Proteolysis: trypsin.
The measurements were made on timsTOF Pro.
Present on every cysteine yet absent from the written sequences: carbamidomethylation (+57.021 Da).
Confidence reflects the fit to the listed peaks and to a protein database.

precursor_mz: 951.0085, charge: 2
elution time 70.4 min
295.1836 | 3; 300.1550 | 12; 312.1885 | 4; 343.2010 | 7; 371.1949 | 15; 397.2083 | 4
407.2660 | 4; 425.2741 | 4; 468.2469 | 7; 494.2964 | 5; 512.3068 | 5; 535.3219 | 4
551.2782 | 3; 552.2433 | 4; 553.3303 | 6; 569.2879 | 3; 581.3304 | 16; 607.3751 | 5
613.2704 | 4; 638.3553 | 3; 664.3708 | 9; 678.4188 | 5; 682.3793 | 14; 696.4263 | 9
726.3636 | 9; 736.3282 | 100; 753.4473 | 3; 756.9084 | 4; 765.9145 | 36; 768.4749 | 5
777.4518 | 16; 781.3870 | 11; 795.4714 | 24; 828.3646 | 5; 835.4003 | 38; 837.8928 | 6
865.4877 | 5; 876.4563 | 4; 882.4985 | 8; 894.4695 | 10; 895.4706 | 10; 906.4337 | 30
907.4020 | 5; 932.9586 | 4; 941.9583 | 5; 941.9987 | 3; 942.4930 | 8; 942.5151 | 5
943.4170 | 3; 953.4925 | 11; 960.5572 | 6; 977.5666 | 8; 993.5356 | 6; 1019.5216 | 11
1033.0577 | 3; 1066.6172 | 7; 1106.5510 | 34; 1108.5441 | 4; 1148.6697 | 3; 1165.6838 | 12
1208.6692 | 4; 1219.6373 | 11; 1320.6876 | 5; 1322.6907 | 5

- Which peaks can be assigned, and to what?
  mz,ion
552.2433,y5
736.3282,y7
835.4003,y8
906.4337,y9
1019.5216,y10
1106.5510,y11
1219.6373,y12
1320.6876,y13
765.9145,y15(2+)
894.4695,y18(2+)
300.1550,b3
371.1949,b4
468.2469,b5
581.3304,b6
682.3793,b7
795.4714,b8
882.4985,b9
1066.6172,b11
1165.6838,b12
756.9084,y15-H2O(2+)
664.3708,b7-H2O
777.4518,b8-H2O
977.5666,b10-H2O
343.2010,a4
941.9987,parent-H2O(2+)
942.4930,parent-NH3(2+)
425.2741,internal PLTI
512.3068,internal PLTIS

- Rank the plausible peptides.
  1. IEGAPLTISLAVPSSCASK [high]

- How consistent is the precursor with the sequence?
  Using the theoretical m/z of 951.0061, one obtains an error of +2.6 ppm.

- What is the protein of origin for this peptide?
  Sialate O-acetylesterase domain-containing protein (EDS130_LOCUS13307, A0A814EMX1, Adineta ricciae), residues 464 to 482; the same sequence is also encoded elsewhere (other genes: 1).

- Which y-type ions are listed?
  y5, y7, y8, y9, y10, y11, y12, y13, y15 and y18.